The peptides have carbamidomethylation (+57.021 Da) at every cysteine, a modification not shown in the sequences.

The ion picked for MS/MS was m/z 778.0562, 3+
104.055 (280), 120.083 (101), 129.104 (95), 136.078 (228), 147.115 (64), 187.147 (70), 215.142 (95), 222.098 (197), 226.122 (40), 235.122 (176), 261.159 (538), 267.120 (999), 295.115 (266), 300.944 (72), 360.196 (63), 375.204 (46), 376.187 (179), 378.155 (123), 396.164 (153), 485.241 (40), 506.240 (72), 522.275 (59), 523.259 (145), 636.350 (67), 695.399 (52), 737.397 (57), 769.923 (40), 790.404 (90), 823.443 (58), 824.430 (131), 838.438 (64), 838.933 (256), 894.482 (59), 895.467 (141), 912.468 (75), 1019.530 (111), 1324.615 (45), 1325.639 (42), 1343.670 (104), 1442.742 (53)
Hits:
1. MYTLFPHVGDYLASTLFN[Deamidated]NK, very likely
2. MYTLFPHVGDYLASTLFNN[Deamidated]K, long shot
Theoretical neutral mass: 2331.1246 Da
Precursor mass error: +9.5 ppm
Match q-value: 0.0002
Measured neutral mass: 2331.147 Da
Peak annotations for the first candidate:
104.055 280 imm. M
120.083 101 imm. F
129.104 95 y(1)-H2O
136.078 228 imm. Y
147.115 64 y(1)
187.147 70 int. TL-CO
215.142 95 int. TL
222.098 197 unassigned
226.122 40 unassigned
235.122 176 int. PH
261.159 538 y(2)
267.120 999 a(2)
295.115 266 b(2)
300.944 72 unassigned
360.196 63 y(6)-H2O++
375.204 46 unassigned
376.187 179 y(3)
378.155 123 b(3)-H2O
396.164 153 b(3)
485.241 40 unassigned
506.240 72 y(4)-NH3
522.275 59 unassigned
523.259 145 y(4)
636.350 67 y(5)
695.399 52 unassigned
737.397 57 y(6)
769.923 40 unassigned
790.404 90 y(14)++
823.443 58 unassigned
824.430 131 y(7)
838.438 64 unassigned
838.933 256 y(15)++
894.482 59 unassigned
895.467 141 y(8)
912.468 75 y(16)++
1019.530 111 y(18)++
1324.615 45 b(11)
1325.639 42 y(12)-H2O
1343.670 104 y(12)
1442.742 53 y(13)

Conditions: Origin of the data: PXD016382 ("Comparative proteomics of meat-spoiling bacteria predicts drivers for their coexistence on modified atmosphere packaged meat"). Recorded for this sample: material: bacterial cells; medium: meat simulation medium; time: exponential growth phase. Protein digestion was performed with trypsin. Fragmentation: HCD; instrument: Q Exactive HF-X.